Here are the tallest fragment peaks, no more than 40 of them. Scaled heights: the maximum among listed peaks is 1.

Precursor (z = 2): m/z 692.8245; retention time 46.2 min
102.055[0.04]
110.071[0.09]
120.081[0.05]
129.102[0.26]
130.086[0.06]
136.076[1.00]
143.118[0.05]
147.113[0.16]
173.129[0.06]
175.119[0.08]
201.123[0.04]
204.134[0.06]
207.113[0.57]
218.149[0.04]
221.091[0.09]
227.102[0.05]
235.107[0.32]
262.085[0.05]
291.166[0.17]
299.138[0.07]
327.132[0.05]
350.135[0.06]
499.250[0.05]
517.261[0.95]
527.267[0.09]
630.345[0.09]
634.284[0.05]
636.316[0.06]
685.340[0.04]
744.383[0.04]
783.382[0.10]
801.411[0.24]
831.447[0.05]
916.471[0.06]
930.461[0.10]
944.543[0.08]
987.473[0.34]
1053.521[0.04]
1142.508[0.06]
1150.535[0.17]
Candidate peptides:
  AYYGEGNIPESGK (high)
PTMs: none; Molecular formula: C61H89N15O22; Theoretical neutral mass: 1383.6307 Da; Precursor error: +2.7 ppm; Backbone bonds with an ion: 9 of 12; Observed mass: 1383.634 Da; Stretches of unproven order: A1-Y2, G4-E5, P9-E10
Fragment matches: 102.055 imm(E), 129.102 y(1)-H2O, 130.086 y(1)-NH3, 136.076 imm(Y), 147.113 y(1), 204.134 y(2), 207.113 a(2), 221.091 internal-YG, 227.102 internal-PE, 235.107 b(2), 291.166 y(3), 299.138 internal-YY-CO, 327.132 internal-YY, 350.135 internal-YGE, 499.250 y(5)-H2O, 517.261 y(5), 630.345 y(6), 744.383 y(7), 801.411 y(8), 987.473 y(10), 1150.535 y(11)

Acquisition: Proteins were cut into peptides with trypsin.